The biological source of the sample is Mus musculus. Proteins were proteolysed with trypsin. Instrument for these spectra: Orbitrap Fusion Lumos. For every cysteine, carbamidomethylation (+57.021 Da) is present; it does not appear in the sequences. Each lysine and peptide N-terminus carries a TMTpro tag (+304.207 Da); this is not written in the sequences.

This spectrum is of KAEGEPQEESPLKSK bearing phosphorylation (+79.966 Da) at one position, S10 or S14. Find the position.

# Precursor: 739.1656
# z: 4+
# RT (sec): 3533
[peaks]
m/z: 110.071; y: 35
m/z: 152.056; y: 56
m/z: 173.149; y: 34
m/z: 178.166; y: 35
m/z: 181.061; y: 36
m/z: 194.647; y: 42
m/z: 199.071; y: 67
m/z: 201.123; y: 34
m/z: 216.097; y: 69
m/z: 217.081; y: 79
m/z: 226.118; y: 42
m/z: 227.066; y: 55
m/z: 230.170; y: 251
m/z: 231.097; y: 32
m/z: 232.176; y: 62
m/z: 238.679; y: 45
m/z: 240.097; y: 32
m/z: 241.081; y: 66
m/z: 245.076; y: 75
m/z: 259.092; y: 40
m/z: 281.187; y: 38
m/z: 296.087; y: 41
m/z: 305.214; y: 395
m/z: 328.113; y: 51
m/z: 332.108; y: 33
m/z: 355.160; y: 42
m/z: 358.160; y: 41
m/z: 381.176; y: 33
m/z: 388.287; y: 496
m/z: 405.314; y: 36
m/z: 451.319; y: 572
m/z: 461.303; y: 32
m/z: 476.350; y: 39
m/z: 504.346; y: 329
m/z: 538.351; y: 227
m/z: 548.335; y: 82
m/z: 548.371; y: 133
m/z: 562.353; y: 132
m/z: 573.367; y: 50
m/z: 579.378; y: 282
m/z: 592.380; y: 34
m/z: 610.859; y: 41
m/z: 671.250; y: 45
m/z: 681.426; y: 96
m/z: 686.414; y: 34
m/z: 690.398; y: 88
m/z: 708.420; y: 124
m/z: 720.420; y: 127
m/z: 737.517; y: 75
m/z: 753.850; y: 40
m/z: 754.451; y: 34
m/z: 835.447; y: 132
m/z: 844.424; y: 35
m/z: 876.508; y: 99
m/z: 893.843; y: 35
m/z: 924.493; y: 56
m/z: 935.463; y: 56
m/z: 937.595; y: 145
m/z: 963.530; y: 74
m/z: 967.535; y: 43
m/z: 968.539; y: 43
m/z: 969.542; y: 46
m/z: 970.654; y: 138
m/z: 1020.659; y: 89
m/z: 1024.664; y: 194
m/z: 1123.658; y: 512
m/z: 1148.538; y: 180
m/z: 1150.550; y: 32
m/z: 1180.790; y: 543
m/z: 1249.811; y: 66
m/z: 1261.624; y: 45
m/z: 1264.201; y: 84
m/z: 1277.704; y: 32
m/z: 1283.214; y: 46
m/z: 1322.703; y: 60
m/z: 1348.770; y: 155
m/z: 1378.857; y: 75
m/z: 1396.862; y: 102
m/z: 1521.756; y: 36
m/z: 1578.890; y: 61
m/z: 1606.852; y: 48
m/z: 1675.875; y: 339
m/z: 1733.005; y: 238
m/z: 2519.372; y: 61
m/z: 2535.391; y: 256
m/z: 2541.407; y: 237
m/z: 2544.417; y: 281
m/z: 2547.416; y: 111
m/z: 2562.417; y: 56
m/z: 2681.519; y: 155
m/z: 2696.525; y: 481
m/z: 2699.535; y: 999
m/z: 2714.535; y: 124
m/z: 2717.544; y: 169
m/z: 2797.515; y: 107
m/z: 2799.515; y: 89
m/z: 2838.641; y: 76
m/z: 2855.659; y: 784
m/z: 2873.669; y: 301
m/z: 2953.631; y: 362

Modified at S10: KAEGEPQEES(+79.97)PLKSK. The modification must be on S10, not on S14, to fit y2 at 538.351, y3 at 970.654 and y5 at 1180.790.

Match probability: 0.99
Assignments:
  305.21 cleaved tag
  355.16 int EPQ
  451.32 y1
  538.35 y2
  610.86 b6^2+
  737.52 b1
  754.45 y8-H3PO4^2+
  937.60 b3
  970.65 y3
  1123.66 b5
  1180.79 y5
  1249.81 y6-H3PO4
  1348.77 b7
  1378.86 y7-H3PO4
  1606.85 b9
  1675.88 b10-H3PO4
  1733.01 y10-H3PO4
  2953.63 prec